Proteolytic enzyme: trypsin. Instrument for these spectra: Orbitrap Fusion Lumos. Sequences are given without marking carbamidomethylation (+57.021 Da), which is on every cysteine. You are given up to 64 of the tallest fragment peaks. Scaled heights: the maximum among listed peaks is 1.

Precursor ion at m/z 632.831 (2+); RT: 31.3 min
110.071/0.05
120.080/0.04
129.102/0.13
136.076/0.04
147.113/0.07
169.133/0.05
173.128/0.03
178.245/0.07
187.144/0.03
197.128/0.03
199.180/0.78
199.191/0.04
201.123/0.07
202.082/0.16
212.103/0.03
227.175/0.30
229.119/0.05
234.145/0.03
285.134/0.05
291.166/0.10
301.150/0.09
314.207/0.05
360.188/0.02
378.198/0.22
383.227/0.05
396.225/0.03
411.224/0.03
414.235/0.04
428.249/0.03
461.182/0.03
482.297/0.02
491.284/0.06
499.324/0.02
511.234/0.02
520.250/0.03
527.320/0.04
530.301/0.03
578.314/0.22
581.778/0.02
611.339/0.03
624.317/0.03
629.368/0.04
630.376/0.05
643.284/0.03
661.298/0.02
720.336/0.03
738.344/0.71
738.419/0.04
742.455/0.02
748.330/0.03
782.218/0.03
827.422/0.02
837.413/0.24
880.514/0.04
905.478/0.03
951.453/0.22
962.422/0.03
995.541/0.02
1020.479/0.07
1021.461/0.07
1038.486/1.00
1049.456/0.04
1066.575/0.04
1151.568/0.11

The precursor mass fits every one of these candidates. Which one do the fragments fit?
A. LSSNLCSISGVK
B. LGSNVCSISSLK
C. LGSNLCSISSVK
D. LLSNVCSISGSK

Result: D, LLSNVCSISGSK. How many b and y ions match? 3 for A, 2 for B, 2 for C and 15 for D.

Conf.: 99%
Fragment ions:
  147.113 y1
  234.145 y2
  291.166 y3
  378.198 y4
  491.284 y5
  578.314 y6
  738.344 y7
  837.413 y8
  951.453 y9
  1038.486 y10
  1151.568 y11
  227.175 b2
  314.207 b3
  428.249 b4
  527.320 b5
  129.102 y1-H2O
  360.188 y4-H2O
  720.336 y7-H2O
  1020.479 y10-H2O
  1021.461 y10-NH3
  511.234 y10-NH3++
  411.224 b4-NH3
  199.180 a2
  499.324 a5
  624.317 precursor-NH3++
  173.128 LS-CO internal
  201.123 LS internal
  202.082 SN internal
  301.150 SNV internal
  414.235 LSNV internal
  461.182 SNVC internal